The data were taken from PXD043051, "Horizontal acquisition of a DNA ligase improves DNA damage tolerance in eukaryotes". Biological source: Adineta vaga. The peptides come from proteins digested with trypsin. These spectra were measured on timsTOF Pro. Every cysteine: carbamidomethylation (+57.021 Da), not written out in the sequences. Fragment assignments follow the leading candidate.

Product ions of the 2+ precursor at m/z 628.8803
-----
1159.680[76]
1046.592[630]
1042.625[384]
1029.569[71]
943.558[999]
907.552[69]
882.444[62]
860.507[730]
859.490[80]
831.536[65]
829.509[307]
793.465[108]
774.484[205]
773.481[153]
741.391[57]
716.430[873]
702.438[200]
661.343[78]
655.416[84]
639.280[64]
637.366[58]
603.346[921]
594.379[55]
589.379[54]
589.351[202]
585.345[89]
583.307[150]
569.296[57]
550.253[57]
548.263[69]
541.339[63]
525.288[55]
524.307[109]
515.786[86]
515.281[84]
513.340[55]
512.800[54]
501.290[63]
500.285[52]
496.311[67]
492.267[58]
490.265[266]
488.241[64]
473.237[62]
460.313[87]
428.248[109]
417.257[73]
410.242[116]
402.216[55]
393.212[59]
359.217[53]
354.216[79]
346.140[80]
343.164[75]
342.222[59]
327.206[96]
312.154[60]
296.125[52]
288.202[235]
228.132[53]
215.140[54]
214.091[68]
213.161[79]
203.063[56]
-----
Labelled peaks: y2 +LR (288.20), y4 +SD (490.27), y5 +L (603.35), y6 +I (716.43), y7 +L (829.51), y8 +N (943.56), y9 +V (1042.63), b2 +TL (215.14), b4 +VN (428.25), b5 +L (541.34), y4-NH3 (473.24), y5-H2O (585.35), b4-H2O (410.24), b5-NH3 (524.31), a5 (513.34), int. LV (213.16), int. NL (228.13)
Peptide candidates:
1) TLVNLILSDLR 99%
Chemical formula: C56H101N15O17; Error: -3.1 ppm; Share of listed intensity explained: 49%; Backbone bonds with an ion: 7 of 10; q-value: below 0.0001; Stretches of unproven order: T1-L2, S8-D9, L10-R11